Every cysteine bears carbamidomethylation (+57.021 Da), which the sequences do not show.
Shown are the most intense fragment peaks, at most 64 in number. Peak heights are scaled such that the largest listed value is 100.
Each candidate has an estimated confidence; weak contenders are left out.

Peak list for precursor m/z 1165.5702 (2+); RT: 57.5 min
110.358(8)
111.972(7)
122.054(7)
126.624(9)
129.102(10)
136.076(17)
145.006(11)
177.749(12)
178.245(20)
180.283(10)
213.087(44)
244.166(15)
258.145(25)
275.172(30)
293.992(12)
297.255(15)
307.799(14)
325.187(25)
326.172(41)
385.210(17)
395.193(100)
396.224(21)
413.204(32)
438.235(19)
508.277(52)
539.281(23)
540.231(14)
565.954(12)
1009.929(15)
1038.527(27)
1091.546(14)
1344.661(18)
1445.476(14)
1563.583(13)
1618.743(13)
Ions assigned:
275.172,y2+
438.235,y3+
539.281,y4+
1038.527,y9+
213.087,b2+
326.172,b3+
413.204,b4+
129.102,y1-H2O+
258.145,y2-NH3+
395.193,b4-H2O+
508.277,b5-H2O+
385.210,a4+
136.076,imm Y
Proposed peptide: (+26.02)-DALSIFDQAASFSQGNITYQK - 40%

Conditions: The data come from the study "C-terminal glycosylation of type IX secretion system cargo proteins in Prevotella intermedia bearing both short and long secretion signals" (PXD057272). Material from Prevotella intermedia ATCC 25611 = DSM 20706 was analysed. Recorded for this sample: strain: ATCC 25611; medium: brain-heart infusion and tryptic soy broth with hemin, vitamin K and cysteine; time: 24 h growth. Protease used: trypsin. These spectra were measured on Orbitrap Fusion Lumos.